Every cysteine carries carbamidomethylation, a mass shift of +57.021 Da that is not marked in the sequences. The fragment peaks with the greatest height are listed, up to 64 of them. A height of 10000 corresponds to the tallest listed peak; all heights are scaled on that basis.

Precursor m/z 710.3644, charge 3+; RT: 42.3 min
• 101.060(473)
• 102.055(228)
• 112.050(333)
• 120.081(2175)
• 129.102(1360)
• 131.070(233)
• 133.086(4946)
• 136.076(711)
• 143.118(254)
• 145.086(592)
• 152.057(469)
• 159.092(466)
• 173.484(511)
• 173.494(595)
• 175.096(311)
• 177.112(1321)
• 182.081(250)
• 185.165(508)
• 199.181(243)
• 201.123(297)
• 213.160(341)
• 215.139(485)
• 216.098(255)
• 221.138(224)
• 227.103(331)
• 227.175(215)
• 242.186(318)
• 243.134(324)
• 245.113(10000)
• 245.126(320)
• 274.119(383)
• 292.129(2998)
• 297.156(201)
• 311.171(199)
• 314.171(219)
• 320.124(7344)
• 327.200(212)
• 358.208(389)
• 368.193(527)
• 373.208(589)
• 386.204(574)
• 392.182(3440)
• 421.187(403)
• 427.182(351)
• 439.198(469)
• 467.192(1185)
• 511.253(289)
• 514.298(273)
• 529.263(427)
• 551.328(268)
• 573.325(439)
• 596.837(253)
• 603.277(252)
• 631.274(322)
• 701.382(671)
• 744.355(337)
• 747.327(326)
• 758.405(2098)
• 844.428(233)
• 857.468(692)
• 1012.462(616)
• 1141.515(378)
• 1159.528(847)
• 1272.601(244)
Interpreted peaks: y2 at 245.11, y3 at 373.21, y5 at 573.33, y7 at 701.38, y8 at 758.41, y9 at 857.47, b2 at 243.13, b3 at 314.17, b5 at 529.26, b10 at 1012.46, b11 at 1159.53, b12 at 1272.60, y2-H2O at 227.10, b5-H2O at 511.25, b11-H2O at 1141.52, a1 at 102.06, a2 at 215.14, internal GAS at 216.10, internal DGF at 320.12, internal PDVD at 427.18, internal PDVDGF at 631.27, imm F at 120.08
What it could be:
1) ELASQPDVDGFLVGGASLKPE - 0.99
PTMs: none
Molecular formula: C94H149N23O33
Theoretical neutral mass: 2128.0688 Da
Precursor error: +1.2 ppm
Bonds covered: 11 of 20
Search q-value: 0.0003

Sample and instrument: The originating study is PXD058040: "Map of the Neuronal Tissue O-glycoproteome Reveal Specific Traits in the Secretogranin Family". In terms of species, the sample is from Homo sapiens. Conditions of this sample: strain: SH-SY5Y; material: conditioned culture medium (secretome); genotype: wild type; medium: serum-free RPMI. Enzymatic digestion was performed using trypsin. The instrument in this experiment was Orbitrap Fusion; ions were fragmented by HCD.